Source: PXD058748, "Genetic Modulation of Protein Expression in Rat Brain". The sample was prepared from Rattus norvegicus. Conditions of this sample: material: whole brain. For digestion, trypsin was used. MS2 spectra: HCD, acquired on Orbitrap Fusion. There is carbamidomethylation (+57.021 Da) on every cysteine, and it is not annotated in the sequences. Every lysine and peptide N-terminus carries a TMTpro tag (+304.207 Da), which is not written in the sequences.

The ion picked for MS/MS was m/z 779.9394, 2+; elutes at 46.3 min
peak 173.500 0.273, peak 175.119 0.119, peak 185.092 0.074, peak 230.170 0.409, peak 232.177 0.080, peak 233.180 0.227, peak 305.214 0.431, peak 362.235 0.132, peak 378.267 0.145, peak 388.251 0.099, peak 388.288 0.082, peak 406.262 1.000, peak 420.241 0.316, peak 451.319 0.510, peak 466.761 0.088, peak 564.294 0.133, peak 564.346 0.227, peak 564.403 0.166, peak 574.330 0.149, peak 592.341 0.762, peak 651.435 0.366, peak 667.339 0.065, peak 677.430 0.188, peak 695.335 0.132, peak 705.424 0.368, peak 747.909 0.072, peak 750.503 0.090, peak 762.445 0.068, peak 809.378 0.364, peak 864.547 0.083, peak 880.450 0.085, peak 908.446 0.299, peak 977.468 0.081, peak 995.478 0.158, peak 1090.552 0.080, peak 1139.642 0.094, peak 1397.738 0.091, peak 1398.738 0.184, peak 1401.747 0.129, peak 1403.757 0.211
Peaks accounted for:
| m/z | ion |
|---|---|
| 451.319 | y1 |
| 564.403 | y2 |
| 651.435 | y3 |
| 750.503 | y4 |
| 864.547 | y5 |
| 1139.642 | y8 |
| 420.241 | b1 |
| 564.294 | b3 |
| 695.335 | b4 |
| 809.378 | b5 |
| 908.446 | b6 |
| 995.478 | b7 |
| 977.468 | b7-H2O |
| 1090.552 | b8-H2O |
| 667.339 | a4 |
| 880.450 | a6 |
| 305.214 | cleaved tag |
Top candidate: DGSMNVSLK, 99%
Modifications: only the fixed ones | Theoretical neutral mass: 1557.8682 Da | Precursor error: -2.5 ppm | Explained intensity: 40% | Bonds covered: 7 of 8 | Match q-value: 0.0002 | Species: Rattus norvegicus | Measured neutral mass: 1557.864 Da | Residues whose order the peaks leave open: G2-S3